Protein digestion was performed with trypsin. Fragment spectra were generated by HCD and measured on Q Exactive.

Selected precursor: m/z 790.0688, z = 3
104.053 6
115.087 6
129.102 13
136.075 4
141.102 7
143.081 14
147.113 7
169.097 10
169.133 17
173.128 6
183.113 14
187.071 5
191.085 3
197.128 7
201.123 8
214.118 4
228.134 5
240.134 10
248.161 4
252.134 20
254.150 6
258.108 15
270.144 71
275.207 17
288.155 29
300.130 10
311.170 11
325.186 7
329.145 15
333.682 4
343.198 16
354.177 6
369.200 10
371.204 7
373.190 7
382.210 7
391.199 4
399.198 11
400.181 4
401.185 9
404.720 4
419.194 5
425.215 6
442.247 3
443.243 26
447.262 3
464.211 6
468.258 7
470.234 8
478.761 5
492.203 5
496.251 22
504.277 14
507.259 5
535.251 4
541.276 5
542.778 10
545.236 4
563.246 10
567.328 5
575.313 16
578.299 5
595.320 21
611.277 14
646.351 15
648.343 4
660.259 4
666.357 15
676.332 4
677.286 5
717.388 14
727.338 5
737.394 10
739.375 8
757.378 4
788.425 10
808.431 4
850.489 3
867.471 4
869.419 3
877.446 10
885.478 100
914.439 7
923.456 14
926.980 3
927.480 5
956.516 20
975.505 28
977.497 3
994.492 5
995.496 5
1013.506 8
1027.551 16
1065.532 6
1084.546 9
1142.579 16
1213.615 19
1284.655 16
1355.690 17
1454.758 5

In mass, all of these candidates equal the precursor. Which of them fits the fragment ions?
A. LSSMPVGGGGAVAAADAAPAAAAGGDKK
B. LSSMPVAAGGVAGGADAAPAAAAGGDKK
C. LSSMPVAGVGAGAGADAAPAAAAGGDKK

Answer: A, LSSMPVGGGGAVAAADAAPAAAAGGDKK. A count of matched b and y ions gives 26 for A, 23 for B and 22 for C.

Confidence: secure
Peak annotations:
M immonium	104.053
internal AA-CO	115.087
y(1)-H2O+	129.102
internal AP-CO	141.102
internal AA	143.081
y(1)+	147.113
internal AP	169.097
internal PV-CO	169.133
a(2)+	173.128
b(2)-H2O+	183.113
internal AD	187.071
internal PV	197.128
b(2)+	201.123
internal VGG	214.118
internal GAV	228.134
internal AAP	240.134
internal PVG	254.150
internal AAD	258.108
b(3)-H2O+	270.144
y(2)+	275.207
b(3)+	288.155
internal PVGG	311.170
internal AAAD	329.145
internal PAAAA	382.210
a(4)+	391.199
b(4)-H2O+	401.185
b(4)+	419.194
internal PVGGGG	425.215
y(10)++	443.243
y(11)++	478.761
y(5)+	504.277
y(6)+	575.313
y(7)+	646.351
y(8)+	717.388
y(9)+	788.425
y(10)-H2O+	867.471
y(22)++	877.446
y(10)+	885.478
b(11)+	914.439
y(23)++	926.980
y(23)++ isotope	927.480
y(11)+	956.516
y(24)++	975.505
b(12)-H2O+	995.496
b(12)+	1013.506
y(12)+	1027.551
b(13)+	1084.546
y(13)+	1142.579
y(14)+	1213.615
y(15)+	1284.655
y(16)+	1355.690
y(17)+	1454.758